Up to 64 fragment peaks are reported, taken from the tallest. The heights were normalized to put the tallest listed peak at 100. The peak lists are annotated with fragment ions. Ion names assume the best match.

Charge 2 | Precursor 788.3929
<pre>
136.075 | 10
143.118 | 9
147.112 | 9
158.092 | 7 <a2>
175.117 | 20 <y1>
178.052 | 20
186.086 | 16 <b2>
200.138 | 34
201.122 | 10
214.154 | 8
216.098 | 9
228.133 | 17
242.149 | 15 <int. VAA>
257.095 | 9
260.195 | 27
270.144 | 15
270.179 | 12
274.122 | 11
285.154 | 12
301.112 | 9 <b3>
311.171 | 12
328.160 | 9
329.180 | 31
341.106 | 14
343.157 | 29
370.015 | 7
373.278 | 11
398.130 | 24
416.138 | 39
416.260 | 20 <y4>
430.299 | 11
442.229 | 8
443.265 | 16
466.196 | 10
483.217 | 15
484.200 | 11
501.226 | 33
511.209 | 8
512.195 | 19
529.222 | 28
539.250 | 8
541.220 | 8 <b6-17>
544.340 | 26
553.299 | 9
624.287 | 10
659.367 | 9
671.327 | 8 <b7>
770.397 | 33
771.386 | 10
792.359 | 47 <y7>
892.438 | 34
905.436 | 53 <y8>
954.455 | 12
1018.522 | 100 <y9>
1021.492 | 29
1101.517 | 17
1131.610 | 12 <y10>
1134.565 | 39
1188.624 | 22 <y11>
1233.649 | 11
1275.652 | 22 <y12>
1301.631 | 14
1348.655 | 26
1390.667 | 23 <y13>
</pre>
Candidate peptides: {"NADSGILLC[+57.0215]TDVAAR": "99%"}
Modifications: carbamidomethylation on C9 | Elemental formula: C64H110N20O24S | Error: -0.6 ppm | Backbone bonds with an ion: 9 of 14 | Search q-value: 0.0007 | From protein: ATP-dependent RNA helicase DDX18 (Ddx18, Q8K363) | Precursor neutral mass: 1574.771 Da | Specificity: one end was not made by the enzyme | Order not shown by the fragments: N1-A2, C9-D11, V12-A14

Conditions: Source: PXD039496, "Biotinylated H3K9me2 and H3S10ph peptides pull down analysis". The sample derives from Mus musculus. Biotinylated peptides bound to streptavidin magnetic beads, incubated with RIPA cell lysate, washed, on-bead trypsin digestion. Sample conditions: strain: EGFP-SSC cell line; material: spermatogonial stem cell lysate; treatment: H3S10ph peptide bait; time: 48 h differentiation co-culture; extract: biotin-streptavidin peptide pull-down, on-bead digest. Protein digestion was performed with trypsin. Mass spectrometer used: Orbitrap Fusion Lumos. Processing: isotope clusters collapsed and converted to charge 1; other peaks left as measured.